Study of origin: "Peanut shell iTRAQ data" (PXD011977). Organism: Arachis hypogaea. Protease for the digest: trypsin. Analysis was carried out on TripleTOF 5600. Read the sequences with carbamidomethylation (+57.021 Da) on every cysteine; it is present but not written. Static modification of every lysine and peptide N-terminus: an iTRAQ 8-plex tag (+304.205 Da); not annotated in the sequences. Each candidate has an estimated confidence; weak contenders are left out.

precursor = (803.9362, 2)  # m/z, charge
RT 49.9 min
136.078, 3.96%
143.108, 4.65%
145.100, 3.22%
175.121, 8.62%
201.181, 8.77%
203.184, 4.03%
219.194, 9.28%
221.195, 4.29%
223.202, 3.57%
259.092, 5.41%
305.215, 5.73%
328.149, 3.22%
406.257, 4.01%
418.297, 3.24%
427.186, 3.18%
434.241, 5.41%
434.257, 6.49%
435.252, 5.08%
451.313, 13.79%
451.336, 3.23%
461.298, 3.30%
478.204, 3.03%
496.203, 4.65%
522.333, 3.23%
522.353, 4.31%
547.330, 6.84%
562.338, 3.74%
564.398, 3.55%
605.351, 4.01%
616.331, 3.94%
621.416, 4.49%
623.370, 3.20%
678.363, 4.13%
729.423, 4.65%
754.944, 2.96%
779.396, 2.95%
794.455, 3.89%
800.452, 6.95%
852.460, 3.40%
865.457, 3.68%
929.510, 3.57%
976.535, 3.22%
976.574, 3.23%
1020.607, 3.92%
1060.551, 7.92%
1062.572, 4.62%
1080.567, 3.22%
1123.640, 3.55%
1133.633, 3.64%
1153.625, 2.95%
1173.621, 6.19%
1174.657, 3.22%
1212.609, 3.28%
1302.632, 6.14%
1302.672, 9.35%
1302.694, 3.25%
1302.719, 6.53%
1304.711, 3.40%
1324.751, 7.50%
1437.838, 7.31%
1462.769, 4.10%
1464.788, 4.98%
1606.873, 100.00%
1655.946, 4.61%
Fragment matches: 175.121 -> y1, 616.331 -> y6, 729.423 -> y7, 800.452 -> y8, 929.510 -> y9, 1060.551 -> y10, 1173.621 -> y11, 434.257 -> b1, 547.330 -> b2, 1062.572 -> b7, 1133.633 -> b8, 406.257 -> a1, 1606.873 -> parent
Candidate peptides: {"ELMEALAAGLER": "confident"}
Modifications: only the fixed ones | Calculated monoisotopic mass: 1605.8703 Da | Error: -7.7 ppm | Organism: Arachis hypogaea | Measured neutral mass: 1605.858 Da